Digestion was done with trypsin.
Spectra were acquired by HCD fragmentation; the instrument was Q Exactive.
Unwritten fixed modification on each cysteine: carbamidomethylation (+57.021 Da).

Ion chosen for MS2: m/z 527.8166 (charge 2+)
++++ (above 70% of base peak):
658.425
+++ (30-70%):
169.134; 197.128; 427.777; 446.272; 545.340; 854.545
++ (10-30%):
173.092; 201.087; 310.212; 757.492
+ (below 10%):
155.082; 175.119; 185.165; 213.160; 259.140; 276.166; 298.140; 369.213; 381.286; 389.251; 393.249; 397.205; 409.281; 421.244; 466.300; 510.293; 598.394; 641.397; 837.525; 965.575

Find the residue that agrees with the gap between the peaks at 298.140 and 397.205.
Gap 99.065: valine (V), residue mass 99.068.

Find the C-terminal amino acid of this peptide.
Residue: arginine (R).

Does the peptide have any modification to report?
The answer is no.

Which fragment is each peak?
175.119	y1+ +R
276.166	y2+ +T
389.251	y3+ +I
446.272	y4+ +G
545.340	y5+ +V
658.425	y6+ +L
757.492	y7+ +V
854.545	y8+ +P
427.777	y8++
201.087	b2+ +AE
298.140	b3+ +P
397.205	b4+ +V
510.293	b5+ +L
259.140	y2-NH3+
641.397	y6-NH3+
837.525	y8-NH3+
965.575	y9-H2O+
173.092	a2+
369.213	a4+
169.134	PV-CO internal
185.165	VL-CO internal
197.128	PV internal
213.160	VL internal
310.212	PVL internal
409.281	PVLV internal
466.300	PVLVG internal

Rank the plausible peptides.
{"AEPVLVGITR": "high"}

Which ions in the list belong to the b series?
b2, b3, b4 and b5.

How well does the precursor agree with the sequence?
Expected m/z 527.8164; deviation +0.4 ppm.

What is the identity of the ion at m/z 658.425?
The m/z 658.425 peak is y6+, meaning the last 6 residues (LVGITR), charge 1+.